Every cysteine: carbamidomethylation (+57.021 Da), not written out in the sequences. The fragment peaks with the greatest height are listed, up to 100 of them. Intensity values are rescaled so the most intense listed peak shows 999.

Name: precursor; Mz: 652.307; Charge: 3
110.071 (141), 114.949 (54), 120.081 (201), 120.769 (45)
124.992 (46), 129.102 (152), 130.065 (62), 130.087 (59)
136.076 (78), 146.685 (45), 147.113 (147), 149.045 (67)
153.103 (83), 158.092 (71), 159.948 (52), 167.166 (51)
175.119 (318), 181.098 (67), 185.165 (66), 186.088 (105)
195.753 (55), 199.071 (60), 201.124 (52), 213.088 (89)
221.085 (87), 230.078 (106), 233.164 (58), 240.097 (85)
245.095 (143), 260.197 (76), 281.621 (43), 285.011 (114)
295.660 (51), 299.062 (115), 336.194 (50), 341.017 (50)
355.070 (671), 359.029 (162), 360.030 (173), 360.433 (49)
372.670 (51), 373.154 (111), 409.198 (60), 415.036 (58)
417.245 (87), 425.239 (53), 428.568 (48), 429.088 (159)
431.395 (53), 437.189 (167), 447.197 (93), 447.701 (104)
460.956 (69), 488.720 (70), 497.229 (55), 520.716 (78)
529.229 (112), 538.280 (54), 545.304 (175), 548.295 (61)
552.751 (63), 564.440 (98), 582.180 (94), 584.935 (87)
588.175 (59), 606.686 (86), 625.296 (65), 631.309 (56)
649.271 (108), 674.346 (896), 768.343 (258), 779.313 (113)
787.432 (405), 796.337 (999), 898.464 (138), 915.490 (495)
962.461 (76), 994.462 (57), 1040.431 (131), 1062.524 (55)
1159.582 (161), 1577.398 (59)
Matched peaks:
m/z 175.12: y1
m/z 417.25: y3
m/z 545.30: y4
m/z 674.35: y5
m/z 787.43: y6
m/z 915.49: y7
m/z 1062.52: y8
m/z 1159.58: y9
m/z 186.09: b2
m/z 437.19: b4
m/z 649.27: b6
m/z 796.34: b7
m/z 447.20: b8(2+)
m/z 1040.43: b9
m/z 520.72: b9(2+)
m/z 898.46: y7-NH3
m/z 779.31: b7-NH3
m/z 158.09: a2
m/z 768.34: a7
m/z 213.09: PD internal
m/z 245.10: PM[+15.9949] internal
m/z 373.15: PM[+15.9949]Q internal
m/z 110.07: immonium H
m/z 120.08: immonium F
m/z 447.70: b8(2+) isotope
Call: NANHPDFPM[+15.9949]QIEQLER (prob. 99%)
Modified residues: oxidation on M9; Molecular formula: C83H127N25O28S; Calculated mass: 1953.9003 Da; Protein match: Cytoplasmic dynein 1 heavy chain 1 (DYNC1H1, Q14204); Species: Homo sapiens; Specificity: one end was not made by the enzyme; Order not fixed by the main ion series: N1-A2, N3-H4, P5-D6, L14-E15

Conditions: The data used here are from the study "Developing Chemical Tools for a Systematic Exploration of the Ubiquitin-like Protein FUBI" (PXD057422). Species of origin: Homo sapiens. Recorded for this sample: strain: HEK293T; material: cell lysate pulldown; extract: neutravidin affinity pulldown. Digestion was done with trypsin. Acquired on Orbitrap Exploris 480. Note that fragments of known charge are reported as if singly charged.